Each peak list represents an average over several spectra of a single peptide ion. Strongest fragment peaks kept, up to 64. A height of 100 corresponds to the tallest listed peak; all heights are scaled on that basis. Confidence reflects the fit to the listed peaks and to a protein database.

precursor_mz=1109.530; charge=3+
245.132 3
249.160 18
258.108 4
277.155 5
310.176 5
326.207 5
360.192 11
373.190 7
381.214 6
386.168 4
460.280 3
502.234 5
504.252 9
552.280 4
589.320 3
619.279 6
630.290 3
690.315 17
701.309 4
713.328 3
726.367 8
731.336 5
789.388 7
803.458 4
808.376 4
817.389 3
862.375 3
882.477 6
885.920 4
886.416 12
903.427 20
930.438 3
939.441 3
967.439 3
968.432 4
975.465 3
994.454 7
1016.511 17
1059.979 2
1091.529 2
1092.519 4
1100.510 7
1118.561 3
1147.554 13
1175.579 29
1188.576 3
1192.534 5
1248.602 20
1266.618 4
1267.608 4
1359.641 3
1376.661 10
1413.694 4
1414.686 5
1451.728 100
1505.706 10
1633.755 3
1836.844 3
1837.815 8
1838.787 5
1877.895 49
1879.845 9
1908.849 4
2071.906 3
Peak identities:
| m/z | ion |
|---|---|
| 310.176 | y2 |
| 381.214 | y3 |
| 967.439 | y9 |
| 885.920 | y16(2+) |
| 1248.602 | y12-NH3 |
ID: AAPGNGASIGGLKVM[Oxidation]TDN[Deamidated]GWFAARPSGTEDAYK (0.50); alternatively AAPGN[Deamidated]GASIGGLKVM[Oxidation]TDNGWFAARPSGTEDAYK (0.10); alternatively something else (0.40)
The doubt is over which residue is modified.

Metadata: Sample origin: Escherichia coli. Precursor fragmentation: HCD.